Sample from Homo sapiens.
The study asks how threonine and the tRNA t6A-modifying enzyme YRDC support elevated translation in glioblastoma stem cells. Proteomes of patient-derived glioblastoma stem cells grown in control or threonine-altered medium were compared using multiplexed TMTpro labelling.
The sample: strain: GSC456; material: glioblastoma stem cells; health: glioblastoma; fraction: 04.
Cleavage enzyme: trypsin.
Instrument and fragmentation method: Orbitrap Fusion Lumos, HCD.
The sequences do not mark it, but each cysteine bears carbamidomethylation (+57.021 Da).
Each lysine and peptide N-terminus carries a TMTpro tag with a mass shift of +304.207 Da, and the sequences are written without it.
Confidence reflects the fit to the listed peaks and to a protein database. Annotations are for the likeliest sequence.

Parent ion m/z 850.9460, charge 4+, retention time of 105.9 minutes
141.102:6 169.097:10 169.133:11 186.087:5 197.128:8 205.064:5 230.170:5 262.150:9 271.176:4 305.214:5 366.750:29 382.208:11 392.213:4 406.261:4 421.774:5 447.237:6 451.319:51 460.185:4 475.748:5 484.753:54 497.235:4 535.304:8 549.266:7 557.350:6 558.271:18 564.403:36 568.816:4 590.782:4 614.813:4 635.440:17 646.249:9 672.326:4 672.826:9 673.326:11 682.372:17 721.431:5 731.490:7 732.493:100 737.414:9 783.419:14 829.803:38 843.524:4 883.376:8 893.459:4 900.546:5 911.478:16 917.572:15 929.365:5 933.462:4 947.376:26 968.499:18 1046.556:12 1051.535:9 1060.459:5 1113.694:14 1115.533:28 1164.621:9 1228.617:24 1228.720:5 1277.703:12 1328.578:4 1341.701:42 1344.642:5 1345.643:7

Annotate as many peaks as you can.
141.102: int(PA-28) | 169.097: int(PA) | 169.133: int(PV-28) | 186.087: int(QG) | 197.128: int(PV) | 205.064: int(GM[+15.9949]) | 305.214: intact tag | 366.750: y4^2+ | 382.208: int(PVGQ) | 406.261: b1 | 451.319: y1 | 460.185: int(PTM[+15.9949]N) | 535.304: b2 | 557.350: y8^2+ | 564.403: y2 | 635.440: y3 | 646.249: int(PTM[+15.9949]NGE) | 682.372: b3 | 732.493: y4 | 783.419: b4 | 843.524: y5-17 | 893.459: b5-18 | 900.546: y6-17 | 911.478: b5 | 917.572: y6 | 968.499: b6 | 1051.535: b7-64 | 1113.694: y8 | 1115.533: b7 | 1164.621: b8-64 | 1228.617: b8 | 1228.720: y9 | 1277.703: b9-64 | 1341.701: b9

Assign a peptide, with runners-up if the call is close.
TEFTQGM[+15.9949]ILPTM[+15.9949]NGESVDPVGQPALK (very strong)

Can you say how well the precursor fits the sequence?
The deviation from the calculated m/z of 850.9461 is -0.1 ppm.

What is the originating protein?
Activator of 90 kDa heat shock protein ATPase homolog 1 (AHSA1, O95433), residues 157 to 182.